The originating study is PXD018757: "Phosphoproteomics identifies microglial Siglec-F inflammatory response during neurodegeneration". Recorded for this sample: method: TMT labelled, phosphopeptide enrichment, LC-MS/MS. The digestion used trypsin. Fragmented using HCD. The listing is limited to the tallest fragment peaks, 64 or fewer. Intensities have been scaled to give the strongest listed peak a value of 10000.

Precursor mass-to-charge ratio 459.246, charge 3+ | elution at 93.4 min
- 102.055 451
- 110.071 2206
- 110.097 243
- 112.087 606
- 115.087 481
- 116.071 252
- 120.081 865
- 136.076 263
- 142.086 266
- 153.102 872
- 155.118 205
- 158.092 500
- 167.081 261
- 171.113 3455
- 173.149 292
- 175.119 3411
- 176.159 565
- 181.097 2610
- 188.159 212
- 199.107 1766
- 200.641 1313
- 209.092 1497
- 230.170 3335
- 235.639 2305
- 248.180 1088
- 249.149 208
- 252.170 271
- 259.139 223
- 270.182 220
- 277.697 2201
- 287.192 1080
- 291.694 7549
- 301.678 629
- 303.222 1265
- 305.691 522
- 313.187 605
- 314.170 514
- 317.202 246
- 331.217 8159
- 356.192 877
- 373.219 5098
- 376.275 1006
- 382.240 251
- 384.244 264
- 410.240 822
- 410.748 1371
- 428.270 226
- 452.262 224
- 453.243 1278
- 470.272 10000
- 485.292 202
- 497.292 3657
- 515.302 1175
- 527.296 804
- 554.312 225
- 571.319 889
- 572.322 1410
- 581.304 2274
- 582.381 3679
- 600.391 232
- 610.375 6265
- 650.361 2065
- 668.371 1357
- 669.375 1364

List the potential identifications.
(tmt)-TPS(ph)LPTPPTR (confidence 99%)

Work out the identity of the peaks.
* 112.087 = Imm-R-NH3
* 158.092 = y1-NH3
* 171.113 = internal PT-CO
* 175.119 = y1
* 181.097 = internal PT-H2O
* 199.107 = internal PT
* 230.170 = intact tag
* 235.639 = y4++
* 259.139 = y2-NH3
* 303.222 = a1
* 331.217 = b1
* 356.192 = y3-NH3
* 373.219 = y3
* 428.270 = b2
* 452.262 = y4-H2O
* 453.243 = prec-H2O+++
* 470.272 = y4
* 497.292 = b3-H3PO4
* 571.319 = y5
* 610.375 = b4-H3PO4
* 650.361 = y6-H2O
* 668.371 = y6

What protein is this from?
Microtubule-associated protein tau (Mapt, P10637), residues 504 to 513.

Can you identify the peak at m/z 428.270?
Ion b2 is the peak at m/z 428.270: the first 2 residues (TP), charge 1+.

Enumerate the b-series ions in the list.
b1 and b2.